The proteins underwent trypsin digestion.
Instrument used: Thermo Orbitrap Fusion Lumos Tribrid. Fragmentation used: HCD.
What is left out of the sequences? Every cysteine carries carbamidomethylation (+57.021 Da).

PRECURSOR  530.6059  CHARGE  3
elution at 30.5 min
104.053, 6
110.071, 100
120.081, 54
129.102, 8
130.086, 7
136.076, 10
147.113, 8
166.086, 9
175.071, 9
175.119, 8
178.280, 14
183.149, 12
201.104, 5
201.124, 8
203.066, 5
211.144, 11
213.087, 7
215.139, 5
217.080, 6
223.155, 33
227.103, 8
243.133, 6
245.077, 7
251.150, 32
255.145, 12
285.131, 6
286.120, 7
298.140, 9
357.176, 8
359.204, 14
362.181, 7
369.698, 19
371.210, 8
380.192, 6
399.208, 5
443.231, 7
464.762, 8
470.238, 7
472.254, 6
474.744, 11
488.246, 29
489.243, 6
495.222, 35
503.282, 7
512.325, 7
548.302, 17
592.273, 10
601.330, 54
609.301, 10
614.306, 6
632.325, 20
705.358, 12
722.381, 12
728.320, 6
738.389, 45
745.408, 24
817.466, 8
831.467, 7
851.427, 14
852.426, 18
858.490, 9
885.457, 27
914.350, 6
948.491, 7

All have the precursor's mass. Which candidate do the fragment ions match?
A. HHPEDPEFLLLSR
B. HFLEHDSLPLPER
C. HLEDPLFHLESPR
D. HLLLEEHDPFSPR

C: HLEDPLFHLESPR. How many b and y ions does each candidate match? 1 for A, 2 for B, 15 for C and 3 for D.

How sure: 99%
Fragment matches:
ion	m/z
y1	175.119
y3	359.204
y4	488.246
y5	601.330
y6	738.389
y6 2+	369.698
y7	885.457
y7 2+	443.231
y9 2+	548.302
b2	251.150
b3	380.192
b4	495.222
b5	592.273
b6	705.358
b7	852.426
y2-NH3	255.145
y4-H2O	470.238
b3-H2O	362.181
a2	223.155
internal PL-CO	183.149
internal PL	211.144
internal DP	213.087
internal LE-CO	215.139
internal ES	217.080
internal LE	243.133
internal ED	245.077
imm. H	110.071
imm. F	120.081